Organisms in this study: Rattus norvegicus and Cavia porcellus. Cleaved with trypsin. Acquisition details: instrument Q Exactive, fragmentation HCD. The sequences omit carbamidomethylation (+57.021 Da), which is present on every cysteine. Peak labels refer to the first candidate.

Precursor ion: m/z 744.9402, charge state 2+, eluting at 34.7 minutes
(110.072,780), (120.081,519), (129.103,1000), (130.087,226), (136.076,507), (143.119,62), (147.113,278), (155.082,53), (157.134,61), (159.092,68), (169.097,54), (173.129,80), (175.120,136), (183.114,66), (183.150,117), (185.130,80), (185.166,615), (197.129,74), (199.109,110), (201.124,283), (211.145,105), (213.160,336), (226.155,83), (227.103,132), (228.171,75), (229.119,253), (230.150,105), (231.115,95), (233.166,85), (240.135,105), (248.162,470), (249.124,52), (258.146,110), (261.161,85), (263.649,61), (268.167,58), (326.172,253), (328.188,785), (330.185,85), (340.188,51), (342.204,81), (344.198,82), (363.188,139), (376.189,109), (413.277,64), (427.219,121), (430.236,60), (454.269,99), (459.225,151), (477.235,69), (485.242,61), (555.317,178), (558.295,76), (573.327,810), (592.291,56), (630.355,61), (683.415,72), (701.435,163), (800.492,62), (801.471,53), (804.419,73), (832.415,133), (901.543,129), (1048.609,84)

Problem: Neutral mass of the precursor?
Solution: Multiplying (m/z − 1.00728) by 2 gives a neutral mass of 1487.866 Da.

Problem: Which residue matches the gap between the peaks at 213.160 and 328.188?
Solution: The interval measures 115.028 and matches aspartate (D), residue mass 115.027.

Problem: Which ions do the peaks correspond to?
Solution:
147.113,y1 +K
248.162,y2 +T
363.188,y3 +D
573.327,y5 +PL
800.492,y7 +VK
901.543,y8 +T
1048.609,y9 +F
213.160,b2 +VL
328.188,b3 +D
129.103,y1-18
130.087,y1-17
230.150,y2-18
555.317,y5-18
683.415,y6-18
630.355,y11-17(2+)
185.166,a2
173.129,int(TV-28)
183.114,int(TV-18)
183.150,int(PL-28)
201.124,int(TV)
211.145,int(PL)
226.155,int(KP)
228.171,int(VK)
229.119,int(LD)
231.115,int(FT-18)
233.166,int(LF-28)
249.124,int(FT)
261.161,int(LF)
326.172,int(PLD)
342.204,int(LDL)
376.189,int(DLF)
427.219,int(PLDT)
454.269,int(KPLD)
477.235,int(DLFT)
120.081,immonium F

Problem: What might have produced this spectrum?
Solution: VLDLFTVKPLDTK [99%]